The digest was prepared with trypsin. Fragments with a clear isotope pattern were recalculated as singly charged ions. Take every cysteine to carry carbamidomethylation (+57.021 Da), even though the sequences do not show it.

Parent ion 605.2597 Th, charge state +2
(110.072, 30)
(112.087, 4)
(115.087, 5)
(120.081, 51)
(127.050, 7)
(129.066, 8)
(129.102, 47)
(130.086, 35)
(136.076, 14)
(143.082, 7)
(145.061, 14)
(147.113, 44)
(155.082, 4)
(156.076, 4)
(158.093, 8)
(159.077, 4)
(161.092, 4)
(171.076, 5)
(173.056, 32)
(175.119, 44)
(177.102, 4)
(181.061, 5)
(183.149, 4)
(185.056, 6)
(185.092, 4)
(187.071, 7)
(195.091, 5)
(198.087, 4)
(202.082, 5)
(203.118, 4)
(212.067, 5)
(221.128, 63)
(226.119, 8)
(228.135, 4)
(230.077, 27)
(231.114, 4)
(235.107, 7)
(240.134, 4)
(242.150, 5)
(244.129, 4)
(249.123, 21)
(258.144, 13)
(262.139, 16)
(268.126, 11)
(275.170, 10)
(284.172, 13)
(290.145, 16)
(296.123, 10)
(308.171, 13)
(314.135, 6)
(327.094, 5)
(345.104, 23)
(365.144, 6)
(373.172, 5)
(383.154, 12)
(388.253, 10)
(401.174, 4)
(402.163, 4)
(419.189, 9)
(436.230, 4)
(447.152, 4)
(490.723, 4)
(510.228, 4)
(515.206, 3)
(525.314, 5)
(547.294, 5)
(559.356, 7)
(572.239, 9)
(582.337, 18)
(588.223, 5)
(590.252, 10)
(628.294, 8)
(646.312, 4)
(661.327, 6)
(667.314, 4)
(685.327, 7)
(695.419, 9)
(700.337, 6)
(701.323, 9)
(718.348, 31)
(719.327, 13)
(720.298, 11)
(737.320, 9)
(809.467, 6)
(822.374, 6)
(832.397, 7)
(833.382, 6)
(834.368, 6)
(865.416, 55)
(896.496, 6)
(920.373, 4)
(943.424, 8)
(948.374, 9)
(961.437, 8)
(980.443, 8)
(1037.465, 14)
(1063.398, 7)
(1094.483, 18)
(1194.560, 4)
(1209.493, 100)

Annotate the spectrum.
immonium R-NH3 at 112.09; immonium F at 120.08; y1-H2O at 129.10; y1-NH3 at 130.09; a2 at 145.06; y1 at 147.11; b2 at 173.06; a3 at 202.08; b3-H2O at 212.07; b3 at 230.08; y2-H2O at 244.13; y2 at 262.14; b4-H2O at 327.09; b4 at 345.10; y3-H2O at 373.17; y8²⁺ at 490.72; y9-H2O²⁺ at 510.23; y5 at 661.33; y6-H2O at 700.34; y6-NH3 at 701.32; y6 at 718.35; y7 at 865.42; b9 at 948.37; y8 at 980.44; y9 at 1037.47; b10 at 1063.40; y10 at 1094.48

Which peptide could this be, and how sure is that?
DGGDFGNREDK (very high, 99%)

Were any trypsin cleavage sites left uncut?
1 altogether: after R8.